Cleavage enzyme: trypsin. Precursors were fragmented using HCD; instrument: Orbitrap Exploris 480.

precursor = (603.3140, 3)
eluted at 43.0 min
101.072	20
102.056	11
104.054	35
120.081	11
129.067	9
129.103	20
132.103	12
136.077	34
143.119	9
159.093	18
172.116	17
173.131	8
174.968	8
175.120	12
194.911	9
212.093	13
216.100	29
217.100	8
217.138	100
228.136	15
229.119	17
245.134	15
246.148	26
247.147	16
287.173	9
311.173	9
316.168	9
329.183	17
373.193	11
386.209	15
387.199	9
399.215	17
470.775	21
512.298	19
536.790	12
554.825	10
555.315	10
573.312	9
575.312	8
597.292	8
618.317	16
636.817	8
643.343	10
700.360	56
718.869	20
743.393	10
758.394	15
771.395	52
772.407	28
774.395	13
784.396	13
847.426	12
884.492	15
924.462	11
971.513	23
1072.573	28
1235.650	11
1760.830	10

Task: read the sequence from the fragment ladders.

Precursor m/z 603.3140, charge 3+, neutral mass 1806.920 Da.

We read the y series from the C-terminus, starting from water plus a proton (19.018):
y1 175.120: +156.102 = R
y3 399.215: +224.095 = a gap that may be H + S (this step gives no order)
y4 512.298: +113.083 = L/I
y5 643.343: +131.045 = M
y6 700.360: +57.017 = G
y7 771.395: +71.035 = A
y8 884.492: +113.097 = L/I
y9 971.513: +87.021 = S
y10 1072.573: +101.060 = T
y11 1235.650: +163.077 = Y
Gap from the last y ion to MH+: 572.28 = a stretch that the mass alone does not identify

b ladder from the N-terminus, baseline proton = 1.007:
b2 245.134: +244.127 = a gap that may be F + P, or L/I + M (this step gives no order)
b3 373.193: +128.059 = Q
b5 573.312: +200.119 = a gap that may be L/I + S, or T + V (this step gives no order)
b? 924.462: +351.150 = a stretch that the mass alone does not identify

Partial sequence: [244.127 Da]Q[200.119 Da]YTSLAGML[224.095 Da]R. I and L are not distinguished.

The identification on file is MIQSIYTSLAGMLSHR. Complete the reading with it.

244.127: MI, 244.125 by calculation
200.119: SI, 200.116 by calculation
224.095: SH, 224.091 by calculation
The peptide's calculated mass is 1806.912 Da.

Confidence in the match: confident
What each peak is: a2 (217.138), y6 (700.360), y7 (771.395), immonium M (104.054), immonium Y (136.077), internal-QS (216.100), y10 (1072.573), y9 (971.513), immonium Q (101.072), y4 (512.298), y3 (399.215), internal-IQS (329.183), y11++ (618.317), b2 (245.134), y7++ (386.209), y8 (884.492), y10++ (536.790), y1 (175.120), b3 (373.193), y11 (1235.650), b8 (924.462), y5 (643.343), internal-IQS-H2O (311.173), b5 (573.312), internal-AG (129.067)